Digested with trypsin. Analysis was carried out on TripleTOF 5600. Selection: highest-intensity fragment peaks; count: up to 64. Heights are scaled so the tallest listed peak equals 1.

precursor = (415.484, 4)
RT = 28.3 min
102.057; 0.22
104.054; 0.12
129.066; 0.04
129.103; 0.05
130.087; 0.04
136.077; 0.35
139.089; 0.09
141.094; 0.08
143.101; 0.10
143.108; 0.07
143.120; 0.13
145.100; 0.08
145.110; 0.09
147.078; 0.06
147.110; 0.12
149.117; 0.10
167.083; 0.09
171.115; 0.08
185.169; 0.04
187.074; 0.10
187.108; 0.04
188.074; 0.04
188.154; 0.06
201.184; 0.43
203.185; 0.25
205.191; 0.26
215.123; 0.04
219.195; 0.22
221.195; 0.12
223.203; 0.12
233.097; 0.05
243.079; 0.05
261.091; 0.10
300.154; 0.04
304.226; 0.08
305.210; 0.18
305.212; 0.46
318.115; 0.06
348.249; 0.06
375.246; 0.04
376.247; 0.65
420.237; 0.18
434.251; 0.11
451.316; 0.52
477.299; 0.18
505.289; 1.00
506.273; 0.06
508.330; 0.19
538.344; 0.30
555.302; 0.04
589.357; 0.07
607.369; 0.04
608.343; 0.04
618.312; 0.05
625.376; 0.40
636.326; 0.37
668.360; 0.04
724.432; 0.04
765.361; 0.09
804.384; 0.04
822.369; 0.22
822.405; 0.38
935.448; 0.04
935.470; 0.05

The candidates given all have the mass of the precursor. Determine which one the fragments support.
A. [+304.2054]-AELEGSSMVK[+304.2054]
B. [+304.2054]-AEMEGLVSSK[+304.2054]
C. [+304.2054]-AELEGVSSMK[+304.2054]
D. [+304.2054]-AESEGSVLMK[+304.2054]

Selected: B, [+304.2054]-AEMEGLVSSK[+304.2054].

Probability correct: 0.99
Marked peaks:
104.05,imm M
300.15,int EGL
305.21,intact tag
348.25,a1
376.25,b1
451.32,y1
477.30,a2
505.29,b2
538.34,y2
607.37,y3-H2O
618.31,b3-H2O
625.38,y3
636.33,b3
724.43,y4
765.36,b4
804.38,b5-H2O
935.47,b6